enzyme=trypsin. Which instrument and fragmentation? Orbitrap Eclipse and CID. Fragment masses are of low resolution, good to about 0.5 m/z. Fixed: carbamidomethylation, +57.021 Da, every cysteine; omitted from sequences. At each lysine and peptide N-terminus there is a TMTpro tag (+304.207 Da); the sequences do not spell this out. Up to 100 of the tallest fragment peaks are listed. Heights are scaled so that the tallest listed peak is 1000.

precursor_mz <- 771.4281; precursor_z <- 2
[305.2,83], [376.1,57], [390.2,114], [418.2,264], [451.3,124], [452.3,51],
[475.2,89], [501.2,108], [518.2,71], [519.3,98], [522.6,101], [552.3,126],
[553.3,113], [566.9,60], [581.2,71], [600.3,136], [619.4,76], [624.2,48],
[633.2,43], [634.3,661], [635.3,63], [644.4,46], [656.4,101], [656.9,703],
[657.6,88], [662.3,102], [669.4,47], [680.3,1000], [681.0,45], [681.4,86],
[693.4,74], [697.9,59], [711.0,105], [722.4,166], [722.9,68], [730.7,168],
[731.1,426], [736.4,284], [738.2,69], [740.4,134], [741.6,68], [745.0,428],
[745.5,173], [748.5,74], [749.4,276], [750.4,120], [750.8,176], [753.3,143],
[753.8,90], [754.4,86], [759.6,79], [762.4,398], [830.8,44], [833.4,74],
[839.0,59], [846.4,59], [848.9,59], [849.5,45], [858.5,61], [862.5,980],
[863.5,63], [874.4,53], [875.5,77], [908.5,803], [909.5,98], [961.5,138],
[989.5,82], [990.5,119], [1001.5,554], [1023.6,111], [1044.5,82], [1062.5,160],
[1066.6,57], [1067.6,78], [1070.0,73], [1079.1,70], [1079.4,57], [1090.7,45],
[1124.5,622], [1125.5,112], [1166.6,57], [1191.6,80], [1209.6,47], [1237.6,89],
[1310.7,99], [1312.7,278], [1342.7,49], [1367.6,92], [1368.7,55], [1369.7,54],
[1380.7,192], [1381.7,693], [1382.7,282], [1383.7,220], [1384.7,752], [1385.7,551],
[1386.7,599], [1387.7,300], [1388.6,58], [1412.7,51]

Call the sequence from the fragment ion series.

From precursor m/z 771.4281 and charge 2+, the neutral mass comes to 1540.842 Da.

Reading from the C-terminal end, the y series starts at water plus a proton (19.018):
y(n) 581.2: +562.2 = a gap (residues unknown)
y(n) 680.3: +99.1 = V
y(n) 908.5: +228.2 = a gap that fits D + L/I, or E + V, or M + P, or N + N (order open)
y(n) 1023.6: +115.1 = D
y(n) 1124.5: +100.9 = T
Beyond the last y ion, up to the whole peptide (MH+): 417.3 = L/I with the terminal +304.21

The b series goes from the N-terminus, and its starting value is a proton (1.007):
b1 418.2: +417.2 = L/I with the terminal +304.21
b2 519.3: +101.1 = T
b3 634.3: +115.0 = D
b5 862.5: +228.2 = a gap that fits D + L/I, or E + V, or M + P, or N + N (order open)
b6 961.5: +99.0 = V
b7 1062.5: +101.0 = T
b8 1209.6: +147.1 = F
b9 1310.7: +101.1 = T
b10 1367.6: +56.9 = G
MH+ - H2O - last b ion: 156.2 = R

Sequence with mass gaps: LTD<228.2>VTFTGR. Read L as L or I.

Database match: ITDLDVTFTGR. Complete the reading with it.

228.2 = LD (calculated 228.111)
The peptide's calculated mass is 1540.842 Da.

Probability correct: 99%
Ions assigned:
y(5): 581.2
y(6): 680.3
y(8): 908.5
y(9): 1023.6
y(10): 1124.5
b(1): 418.2
b(2): 519.3
b(3): 634.3
b(5): 862.5
b(6): 961.5
b(7): 1062.5
b(8): 1209.6
b(9): 1310.7
b(10): 1367.6
y(6)-H2O: 662.3
b(7)-H2O: 1044.5
b(8)-H2O: 1191.6
a(1): 390.2
precursor-H2O^2+: 762.4
b(3) isotope: 635.3
b(5) isotope: 863.5
y(8) isotope: 909.5
y(10) isotope: 1125.5
b(10) isotope: 1368.7